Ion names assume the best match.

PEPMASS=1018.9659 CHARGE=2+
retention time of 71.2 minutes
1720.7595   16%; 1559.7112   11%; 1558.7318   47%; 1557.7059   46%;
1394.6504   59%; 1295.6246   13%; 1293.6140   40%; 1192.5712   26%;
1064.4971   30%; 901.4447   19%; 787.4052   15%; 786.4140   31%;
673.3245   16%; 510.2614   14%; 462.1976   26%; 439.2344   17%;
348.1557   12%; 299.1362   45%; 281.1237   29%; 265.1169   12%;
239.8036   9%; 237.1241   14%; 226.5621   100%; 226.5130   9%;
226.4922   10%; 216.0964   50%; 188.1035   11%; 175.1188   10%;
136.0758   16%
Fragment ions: 175.12 y(1) +R, 439.23 y(3) +YT, 510.26 y(4) +A, 673.32 y(5) +Y, 786.41 y(6) +L, 901.44 y(7) +D, 1064.50 y(8) +Y, 1192.57 y(9) +Q, 1293.61 y(10) +T, 1394.65 y(11) +T, 1557.71 y(12) +Y, 1720.76 y(13) +Y, 216.10 b(2) +NT, 299.14 b(3)-H2O, 462.20 b(4)-H2O, 188.10 a(2), 237.12 internal TY-CO, 265.12 internal TY, 136.08 imm Y
Suggested sequence: NTTYYTTQYDLYAYTR (confidence 99%)
Modifications: none
Molecular formula: C93H129N21O31
Calculated mass: 2035.9163 Da
Backbone bonds with an ion: 13 of 15
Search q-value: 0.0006
Protein's organism: Fervidobacterium changbaicum

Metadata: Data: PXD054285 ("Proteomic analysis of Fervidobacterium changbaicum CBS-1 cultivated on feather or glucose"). Sample organism: Fervidobacterium changbaicum. Sample conditions: strain: CBS-1; genome: CP026721. The digesting enzyme was trypsin. Acquisition was done on Orbitrap Exploris 480.